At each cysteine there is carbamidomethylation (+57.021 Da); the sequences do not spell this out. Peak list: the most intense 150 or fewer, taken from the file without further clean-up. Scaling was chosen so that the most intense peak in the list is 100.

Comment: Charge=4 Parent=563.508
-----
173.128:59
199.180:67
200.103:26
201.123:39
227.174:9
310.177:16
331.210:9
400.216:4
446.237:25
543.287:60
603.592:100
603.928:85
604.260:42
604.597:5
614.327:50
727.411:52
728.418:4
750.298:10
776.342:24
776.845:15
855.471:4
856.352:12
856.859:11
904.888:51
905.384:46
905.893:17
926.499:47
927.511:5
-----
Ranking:
1. IITDPCTSCHGEGRVEEYK [strong, 90%]
Modifications: only the fixed ones
Monoisotopic mass: 2250.0045 Da
Bond coverage: 5 of 18
Protein: Chaperone protein DnaJ (dnaJ, Q88DU3)
Position in protein: 195-213
Protein's organism: Pseudomonas putida
Measured neutral mass: 2250.003 Da
Labelled peaks: y2 310.177 | y13++ 776.342 | y14++ 856.352 | y15++ 904.888 | y15+++ 603.592 | b2 227.174 | a2 199.180 | y15+++ iso1 603.928 | y15+++ iso2 604.260 | y15+++ iso3 604.597 | y13++ iso1 776.845 | y14++ iso1 856.859 | y15++ iso1 905.384 | y15++ iso2 905.893

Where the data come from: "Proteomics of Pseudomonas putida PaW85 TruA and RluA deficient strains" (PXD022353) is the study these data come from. The sample under study is from Pseudomonas putida KT2440. Experimental condition: strain: PaW85 (KT2440 isogenic); material: whole cells; genotype: truA deletion; medium: M9 glucose + casamino acids; time: mid-log phase. Digestion enzyme: trypsin. The instrument was LTQ Orbitrap XL.